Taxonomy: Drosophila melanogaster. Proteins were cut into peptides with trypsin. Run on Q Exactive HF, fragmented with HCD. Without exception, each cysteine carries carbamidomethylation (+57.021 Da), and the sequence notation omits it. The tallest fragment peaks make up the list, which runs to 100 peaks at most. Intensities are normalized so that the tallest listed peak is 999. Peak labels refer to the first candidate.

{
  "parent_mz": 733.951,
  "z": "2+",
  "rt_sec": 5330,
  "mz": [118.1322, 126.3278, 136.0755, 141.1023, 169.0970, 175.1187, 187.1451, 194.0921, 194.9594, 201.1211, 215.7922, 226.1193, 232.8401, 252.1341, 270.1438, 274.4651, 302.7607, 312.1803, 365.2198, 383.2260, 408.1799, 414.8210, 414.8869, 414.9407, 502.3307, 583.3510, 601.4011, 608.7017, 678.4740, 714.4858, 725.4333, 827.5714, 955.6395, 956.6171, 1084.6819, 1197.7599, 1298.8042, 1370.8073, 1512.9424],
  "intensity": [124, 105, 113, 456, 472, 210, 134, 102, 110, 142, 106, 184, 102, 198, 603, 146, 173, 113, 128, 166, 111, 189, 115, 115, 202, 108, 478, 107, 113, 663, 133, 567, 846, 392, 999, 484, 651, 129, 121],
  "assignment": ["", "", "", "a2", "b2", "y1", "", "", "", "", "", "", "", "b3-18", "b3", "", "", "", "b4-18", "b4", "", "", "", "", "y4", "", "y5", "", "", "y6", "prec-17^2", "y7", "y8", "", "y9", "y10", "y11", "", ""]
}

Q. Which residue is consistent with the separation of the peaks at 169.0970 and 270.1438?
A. The gap equals 101.0468 and corresponds to threonine (T), which has a residue mass of 101.0477.

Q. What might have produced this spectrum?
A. {"PATLEQLIVLLTR": "very strong"}

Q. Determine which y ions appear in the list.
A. y1, y4, y5, y6, y7, y8, y9, y10 and y11.

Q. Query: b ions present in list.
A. b2, b3 and b4.

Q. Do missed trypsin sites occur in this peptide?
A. None present.

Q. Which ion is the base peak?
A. Identity of m/z 1084.6819: y9 - the last 9 residues (EQLIVLLTR), charge 1+.